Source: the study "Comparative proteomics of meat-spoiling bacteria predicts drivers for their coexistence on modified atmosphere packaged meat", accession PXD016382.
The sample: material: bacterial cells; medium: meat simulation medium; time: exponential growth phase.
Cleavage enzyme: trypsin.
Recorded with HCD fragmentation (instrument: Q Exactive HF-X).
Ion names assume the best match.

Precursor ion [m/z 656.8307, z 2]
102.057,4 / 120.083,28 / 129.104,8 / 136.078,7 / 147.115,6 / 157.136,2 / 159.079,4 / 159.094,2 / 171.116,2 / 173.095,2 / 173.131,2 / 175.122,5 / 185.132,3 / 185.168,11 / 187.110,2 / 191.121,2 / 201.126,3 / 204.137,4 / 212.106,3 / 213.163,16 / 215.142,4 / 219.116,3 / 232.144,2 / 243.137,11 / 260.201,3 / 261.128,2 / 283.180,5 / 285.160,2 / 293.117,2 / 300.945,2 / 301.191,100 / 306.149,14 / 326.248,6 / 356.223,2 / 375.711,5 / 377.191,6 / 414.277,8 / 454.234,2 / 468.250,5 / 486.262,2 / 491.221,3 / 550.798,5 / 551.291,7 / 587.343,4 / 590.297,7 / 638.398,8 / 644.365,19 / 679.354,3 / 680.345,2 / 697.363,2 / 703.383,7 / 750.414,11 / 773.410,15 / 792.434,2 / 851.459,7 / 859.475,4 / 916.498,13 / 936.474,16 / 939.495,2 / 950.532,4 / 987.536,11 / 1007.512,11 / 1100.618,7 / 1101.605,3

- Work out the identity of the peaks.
  y_1 175.12
y_5 587.34
y_6 644.37
y_7 773.41
y_8 936.47
y_9 1007.51
b_2 159.08
b_3 306.15
b_4 377.19
immonium E 102.06
immonium F 120.08
immonium Y 136.08

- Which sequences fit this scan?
  TGFAYEGPIAMR
Confidence in the match: firm, 99%

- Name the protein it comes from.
  1-deoxy-D-xylulose-5-phosphate synthase (dxs, A0A2X0QWQ0, Brochothrix thermosphacta), residues 431 to 442.